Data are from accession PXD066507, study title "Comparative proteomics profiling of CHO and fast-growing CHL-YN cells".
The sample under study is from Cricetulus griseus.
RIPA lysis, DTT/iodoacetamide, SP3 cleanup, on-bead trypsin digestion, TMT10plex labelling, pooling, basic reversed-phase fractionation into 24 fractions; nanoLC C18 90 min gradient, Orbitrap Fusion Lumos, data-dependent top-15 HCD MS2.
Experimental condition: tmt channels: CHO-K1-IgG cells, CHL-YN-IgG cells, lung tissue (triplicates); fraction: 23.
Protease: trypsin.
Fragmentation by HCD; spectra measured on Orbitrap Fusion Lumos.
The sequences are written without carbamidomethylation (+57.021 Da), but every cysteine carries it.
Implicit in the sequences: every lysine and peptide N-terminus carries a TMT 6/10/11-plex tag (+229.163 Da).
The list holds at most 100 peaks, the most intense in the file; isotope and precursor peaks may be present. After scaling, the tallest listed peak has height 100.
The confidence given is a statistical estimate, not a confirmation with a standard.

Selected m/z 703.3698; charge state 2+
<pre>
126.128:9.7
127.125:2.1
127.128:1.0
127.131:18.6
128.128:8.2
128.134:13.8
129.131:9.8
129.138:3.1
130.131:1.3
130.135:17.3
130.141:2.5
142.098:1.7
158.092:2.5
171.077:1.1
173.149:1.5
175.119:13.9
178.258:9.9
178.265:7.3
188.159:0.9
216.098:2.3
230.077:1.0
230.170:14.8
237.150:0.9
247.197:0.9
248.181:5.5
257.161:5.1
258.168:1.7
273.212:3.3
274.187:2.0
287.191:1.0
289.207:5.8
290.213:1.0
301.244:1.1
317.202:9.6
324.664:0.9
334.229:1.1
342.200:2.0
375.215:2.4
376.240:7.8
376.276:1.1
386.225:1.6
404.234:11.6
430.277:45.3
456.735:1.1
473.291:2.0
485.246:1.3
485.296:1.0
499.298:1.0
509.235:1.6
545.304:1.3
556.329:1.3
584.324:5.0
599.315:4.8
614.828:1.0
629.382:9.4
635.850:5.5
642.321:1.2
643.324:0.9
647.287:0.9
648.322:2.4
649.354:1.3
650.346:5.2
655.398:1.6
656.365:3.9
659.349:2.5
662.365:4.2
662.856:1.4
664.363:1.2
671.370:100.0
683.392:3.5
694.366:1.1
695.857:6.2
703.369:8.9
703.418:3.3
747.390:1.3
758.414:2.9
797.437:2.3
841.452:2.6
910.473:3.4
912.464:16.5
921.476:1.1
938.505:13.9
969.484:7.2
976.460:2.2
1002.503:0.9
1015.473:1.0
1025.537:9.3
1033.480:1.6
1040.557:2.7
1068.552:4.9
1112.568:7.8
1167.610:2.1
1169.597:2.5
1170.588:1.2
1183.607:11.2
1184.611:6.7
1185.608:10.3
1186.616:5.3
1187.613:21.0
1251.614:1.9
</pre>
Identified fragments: y1 +R = 175.119, y2 +V = 274.187, y4 +GV = 430.277, y5 +D = 545.304, y6 +N = 659.349, y7 +V = 758.414, y9 +PM[Oxidation] = 1002.503, b1 +S = 317.202, b2 +S = 404.234, b4 +PM[Oxidation] = 648.322, b5 +V = 747.390, b7 +ND = 976.460, b8 +G = 1033.480, y1-NH3 = 158.092, y2-NH3 = 257.161, y6-NH3 = 642.321, y8-CH4SO = 841.452, y9-CH4SO = 938.505, y10-CH4SO = 1025.537, b2-H2O = 386.225, b4-CH4SO = 584.324, b5-CH4SO = 683.392, b6-CH4SO = 797.437, b7-CH4SO = 912.464, b8-CH4SO = 969.484, b8-H2O = 1015.473, b9-CH4SO = 1068.552, a1 = 289.207, a2 = 376.240, a3 = 473.291, precursor-CH4SO^2+ = 671.370, precursor-H2O^2+ = 694.366, precursor^2+ = 703.369, cleaved tag = 230.170, reporter ion = 126.128, reporter ion = 127.125, reporter ion = 127.128, reporter ion = 127.131, reporter ion = 128.128, reporter ion = 128.134, reporter ion = 129.131, reporter ion = 129.138, reporter ion = 130.131, reporter ion = 130.135, reporter ion = 130.141, a1 13C = 290.213, y6-NH3 13C = 643.324
Leading candidate: SSPM[Oxidation]VNDGVVR
Confidence: very strong
Mods: oxidation on M4
Calculated monoisotopic mass: 1404.7234 Da
Mass error: +1.2 ppm
Share of listed intensity explained: 69%
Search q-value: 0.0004
Precursor neutral mass: 1404.725 Da
Order taken from the database: P3-M4